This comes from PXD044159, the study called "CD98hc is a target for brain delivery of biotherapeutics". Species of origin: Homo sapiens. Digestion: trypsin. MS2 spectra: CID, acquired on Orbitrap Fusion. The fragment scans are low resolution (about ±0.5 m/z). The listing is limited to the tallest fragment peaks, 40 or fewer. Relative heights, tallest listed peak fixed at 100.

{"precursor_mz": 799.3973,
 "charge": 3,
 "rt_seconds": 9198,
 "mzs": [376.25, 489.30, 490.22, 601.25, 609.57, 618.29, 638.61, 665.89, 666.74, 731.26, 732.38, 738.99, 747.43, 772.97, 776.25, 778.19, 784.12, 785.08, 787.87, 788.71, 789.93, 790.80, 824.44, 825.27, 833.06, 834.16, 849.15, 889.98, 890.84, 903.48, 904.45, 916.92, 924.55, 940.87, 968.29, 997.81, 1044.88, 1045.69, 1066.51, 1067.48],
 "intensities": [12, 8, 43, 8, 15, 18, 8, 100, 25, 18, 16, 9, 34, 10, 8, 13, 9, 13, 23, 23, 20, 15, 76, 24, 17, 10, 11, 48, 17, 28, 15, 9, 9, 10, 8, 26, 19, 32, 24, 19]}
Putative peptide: (tmt)-EGQNANMENLYTALQSIDR
ID confidence: highly likely, 90%
Runners-up: none in contention
Modifications: a TMT 6/10/11-plex tag on the N-terminus
Calculated monoisotopic mass: 2395.1641 Da
Error: +2.5 ppm
Share of listed intensity explained: 53%
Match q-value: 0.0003
Protein match: Ankyrin-1 (ANK1, P16157)
Protein positions: 1458-1476
Observed mass: 2395.170 Da
Fragment assignments: {"y4": 490.22, "y5-NH3": 601.25, "b9++": 609.57, "y5": 618.29, "b10++": 665.89, "y6": 731.26, "b11++": 747.43, "b13-H2O++": 824.44, "b14++": 889.98, "y8": 903.48, "y8 isotope": 904.45, "y9": 1066.51, "y9 isotope": 1067.48}